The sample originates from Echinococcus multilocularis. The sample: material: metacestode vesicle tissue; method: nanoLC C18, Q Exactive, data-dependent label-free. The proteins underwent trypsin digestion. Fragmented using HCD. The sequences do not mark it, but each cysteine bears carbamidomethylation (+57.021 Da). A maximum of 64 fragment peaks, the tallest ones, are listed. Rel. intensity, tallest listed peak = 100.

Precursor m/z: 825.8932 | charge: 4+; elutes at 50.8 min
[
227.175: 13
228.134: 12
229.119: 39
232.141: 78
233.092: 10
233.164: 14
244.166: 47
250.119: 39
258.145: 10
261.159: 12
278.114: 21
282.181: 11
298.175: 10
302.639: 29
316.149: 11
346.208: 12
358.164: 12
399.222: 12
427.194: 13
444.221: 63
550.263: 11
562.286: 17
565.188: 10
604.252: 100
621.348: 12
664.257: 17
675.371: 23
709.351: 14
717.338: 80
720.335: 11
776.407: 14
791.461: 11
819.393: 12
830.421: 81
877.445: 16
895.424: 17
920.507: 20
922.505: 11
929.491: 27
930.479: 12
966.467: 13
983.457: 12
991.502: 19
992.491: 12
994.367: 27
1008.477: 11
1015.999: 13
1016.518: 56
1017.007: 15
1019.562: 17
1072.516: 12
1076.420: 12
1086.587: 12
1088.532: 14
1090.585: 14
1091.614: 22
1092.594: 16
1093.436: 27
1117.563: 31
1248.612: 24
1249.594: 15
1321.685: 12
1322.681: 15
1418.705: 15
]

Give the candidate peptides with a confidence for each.
NYDGDVQSDVIAQGYGSLGLMTSVLLCPDGR [near certain]

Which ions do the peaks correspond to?
y2 232.141
y4 444.221
y5 604.252
y6 717.338
y7 830.421
y8 929.491
y9 1016.518
y10 1117.563
y11 1248.612
y13 1418.705
b2 278.114
b5 565.188
b6 664.257
b9 994.367
b10 1093.436
y4-NH3 427.194
b10-NH3 1076.420
a2 250.119
internal LL 227.175
internal VQ 228.134
internal GSL 258.145
internal DVIA 399.222